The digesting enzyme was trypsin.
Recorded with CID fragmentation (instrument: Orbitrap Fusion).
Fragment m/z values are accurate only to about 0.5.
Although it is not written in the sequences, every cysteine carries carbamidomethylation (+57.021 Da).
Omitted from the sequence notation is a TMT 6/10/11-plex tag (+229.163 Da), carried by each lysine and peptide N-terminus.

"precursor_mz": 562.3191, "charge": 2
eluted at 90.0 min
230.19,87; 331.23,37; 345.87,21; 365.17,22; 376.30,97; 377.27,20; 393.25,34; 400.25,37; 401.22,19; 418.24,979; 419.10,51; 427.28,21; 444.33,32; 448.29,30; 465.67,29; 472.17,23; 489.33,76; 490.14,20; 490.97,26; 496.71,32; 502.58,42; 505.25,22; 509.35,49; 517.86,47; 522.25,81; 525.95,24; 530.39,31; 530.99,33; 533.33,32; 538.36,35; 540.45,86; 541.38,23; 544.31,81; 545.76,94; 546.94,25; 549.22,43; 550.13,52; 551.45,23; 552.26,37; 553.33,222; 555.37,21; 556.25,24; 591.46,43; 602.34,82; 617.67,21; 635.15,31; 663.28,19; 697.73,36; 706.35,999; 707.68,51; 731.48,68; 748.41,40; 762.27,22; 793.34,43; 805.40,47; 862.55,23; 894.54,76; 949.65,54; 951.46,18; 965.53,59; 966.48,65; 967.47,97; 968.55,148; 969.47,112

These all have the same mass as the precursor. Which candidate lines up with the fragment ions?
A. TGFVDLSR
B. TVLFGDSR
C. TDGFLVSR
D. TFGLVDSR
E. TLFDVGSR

E fits best. Match counts for b and y ions: 5 for A, 5 for B, 4 for C, 5 for D and 10 for E.

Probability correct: 99%
Peak identities: y4 at 418.24, y5 at 533.33, y7 at 793.34, b1 at 331.23, b2 at 444.33, b3 at 591.46, b4 at 706.35, b5 at 805.40, b6 at 862.55, b7 at 949.65, y4-18 at 400.25, y6-17 at 663.28, precursor-18^2 at 553.33, y4 M+1 at 419.10